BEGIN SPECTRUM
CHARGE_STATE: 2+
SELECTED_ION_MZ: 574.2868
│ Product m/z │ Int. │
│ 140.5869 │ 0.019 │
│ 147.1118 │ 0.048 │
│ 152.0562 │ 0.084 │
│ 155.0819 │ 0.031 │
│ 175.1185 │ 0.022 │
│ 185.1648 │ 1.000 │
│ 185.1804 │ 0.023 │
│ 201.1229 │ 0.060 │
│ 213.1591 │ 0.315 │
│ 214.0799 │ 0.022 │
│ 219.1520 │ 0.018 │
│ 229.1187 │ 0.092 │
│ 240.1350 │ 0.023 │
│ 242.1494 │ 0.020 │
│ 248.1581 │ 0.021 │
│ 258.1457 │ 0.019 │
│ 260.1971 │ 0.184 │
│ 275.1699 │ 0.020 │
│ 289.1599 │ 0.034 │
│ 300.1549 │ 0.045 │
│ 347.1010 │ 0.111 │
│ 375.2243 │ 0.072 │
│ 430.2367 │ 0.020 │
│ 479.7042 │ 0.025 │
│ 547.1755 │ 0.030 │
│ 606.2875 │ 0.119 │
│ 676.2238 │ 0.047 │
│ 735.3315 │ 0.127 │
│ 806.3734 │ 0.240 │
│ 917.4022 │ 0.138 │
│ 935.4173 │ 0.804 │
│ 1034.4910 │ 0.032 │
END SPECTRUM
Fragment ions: 147.1118 y1, 185.1648 a2, 201.1229 internal-VE-CO, 213.1591 b2, 229.1187 internal-VE, 260.1971 y2, 300.1549 internal-VEA, 347.1010 internal-C[+57.0215]AD, 375.2243 y3, 606.2875 y5, 735.3315 y6, 806.3734 y7, 917.4022 y8-H2O, 935.4173 y8, 1034.4910 y9
Candidate sequences:
#1 LVEAEC[+57.0215]ADLK - 99%
Chemical formula: C48H82N12O18S
Calculated monoisotopic mass: 1146.5591 Da
Precursor error: -0.0 ppm
Explained intensity: 88%
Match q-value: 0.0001
Protein match: Myosin-2 (myo-2, P12845)
Measured neutral mass: 1146.559 Da
Order not shown by the fragments: C6-A7

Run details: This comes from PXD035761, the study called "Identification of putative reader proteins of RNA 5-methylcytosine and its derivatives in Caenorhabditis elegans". Sample from Caenorhabditis elegans. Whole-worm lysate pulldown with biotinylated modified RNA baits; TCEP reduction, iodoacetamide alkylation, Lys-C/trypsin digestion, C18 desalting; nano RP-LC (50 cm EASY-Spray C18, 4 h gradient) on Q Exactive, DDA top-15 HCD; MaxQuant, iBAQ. Digestion of the proteins employed trypsin. Instrument of acquisition: Q Exactive. These are deconvoluted peaks, so an ion of higher charge, the precursor included, can appear at its 1+ m/z.